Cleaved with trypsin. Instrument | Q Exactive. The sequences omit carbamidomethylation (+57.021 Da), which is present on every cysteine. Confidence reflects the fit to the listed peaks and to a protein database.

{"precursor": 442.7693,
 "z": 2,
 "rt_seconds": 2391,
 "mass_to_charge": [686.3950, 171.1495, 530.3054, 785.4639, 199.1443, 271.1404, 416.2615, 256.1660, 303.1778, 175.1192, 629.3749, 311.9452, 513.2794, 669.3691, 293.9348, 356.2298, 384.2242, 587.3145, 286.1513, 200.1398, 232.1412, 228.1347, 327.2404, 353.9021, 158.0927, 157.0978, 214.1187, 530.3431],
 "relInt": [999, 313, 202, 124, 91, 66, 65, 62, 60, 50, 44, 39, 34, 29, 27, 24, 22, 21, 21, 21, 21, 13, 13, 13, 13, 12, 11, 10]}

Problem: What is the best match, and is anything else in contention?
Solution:
  VVGVNIAGR, confident, 99%

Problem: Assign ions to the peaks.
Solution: [(686.3950, "y7"), (171.1495, "a2"), (530.3054, "y5"), (785.4639, "y8"), (199.1443, "b2"), (271.1404, "int GVN"), (416.2615, "y4"), (256.1660, "b3"), (303.1778, "y3"), (175.1192, "y1"), (629.3749, "y6"), (513.2794, "y5-NH3"), (669.3691, "y7-NH3"), (384.2242, "int GVNI"), (286.1513, "y3-NH3"), (200.1398, "int NI-CO"), (232.1412, "y2"), (228.1347, "int NI"), (158.0927, "y1-NH3"), (157.0978, "int VG"), (214.1187, "int VN")]

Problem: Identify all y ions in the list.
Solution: y1, y2, y3, y4, y5, y6, y7 and y8.

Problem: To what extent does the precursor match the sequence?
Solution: The m/z should be 442.7693 in theory, so the error is +0.1 ppm.

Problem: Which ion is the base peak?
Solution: Peak at m/z 686.3950, assigned y7: the last 7 residues (GVNIAGR), charge 1+.

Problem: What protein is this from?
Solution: Myosin-binding protein C, fast-type (Mybpc2, Q5XKE0), residues 806 to 814.